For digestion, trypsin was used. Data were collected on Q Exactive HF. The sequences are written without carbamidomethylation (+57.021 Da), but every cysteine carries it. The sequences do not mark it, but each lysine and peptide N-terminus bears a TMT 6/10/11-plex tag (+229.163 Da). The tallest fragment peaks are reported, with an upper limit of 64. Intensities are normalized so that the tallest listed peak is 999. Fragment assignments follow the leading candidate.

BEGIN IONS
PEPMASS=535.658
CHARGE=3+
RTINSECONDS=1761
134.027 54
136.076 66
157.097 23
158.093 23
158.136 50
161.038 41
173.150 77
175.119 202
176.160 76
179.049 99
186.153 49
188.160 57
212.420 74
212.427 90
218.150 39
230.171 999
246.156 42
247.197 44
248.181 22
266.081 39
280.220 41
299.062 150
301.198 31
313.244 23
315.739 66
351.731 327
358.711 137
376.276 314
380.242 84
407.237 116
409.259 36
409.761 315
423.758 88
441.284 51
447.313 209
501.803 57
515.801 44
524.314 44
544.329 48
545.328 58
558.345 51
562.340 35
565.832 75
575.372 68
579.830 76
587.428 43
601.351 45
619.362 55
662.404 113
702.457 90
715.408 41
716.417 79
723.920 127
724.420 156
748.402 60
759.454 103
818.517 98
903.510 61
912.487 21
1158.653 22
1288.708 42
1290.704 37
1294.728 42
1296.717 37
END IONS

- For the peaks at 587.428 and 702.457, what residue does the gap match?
  The spacing of 115.029 matches aspartate (D), whose residue mass is 115.027.

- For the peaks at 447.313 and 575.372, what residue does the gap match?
  The gap amounts to 128.059; the matching residue is glutamine (Q) at residue mass 128.059.

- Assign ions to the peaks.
  y1 +K 376.276, y2 +A 447.313, y3 +Q 575.372, y4 +S 662.404, y5 +P 759.454, y7 +GS 903.510, b1 +K 587.428, b2 +D 702.457, b2 2+ 351.731, b3 2+ +G 380.242, b4 2+ +S 423.758, b6 2+ +PS 515.801, b7 +Q 1158.653, b7 2+ 579.830, y3-NH3 558.345, tag ion 230.171

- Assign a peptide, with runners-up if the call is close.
  KDGSPSQAK
Certainty: high
Competing matches: -

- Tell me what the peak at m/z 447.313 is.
  Ion y2 is the peak at m/z 447.313: the last 2 residues (AK), charge 1+.

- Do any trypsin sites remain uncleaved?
  Missed sites: 1, after K1.

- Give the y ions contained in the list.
  y1, y2, y3, y4, y5 and y7.

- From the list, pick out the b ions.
  b1, b2, b3, b4, b6 and b7.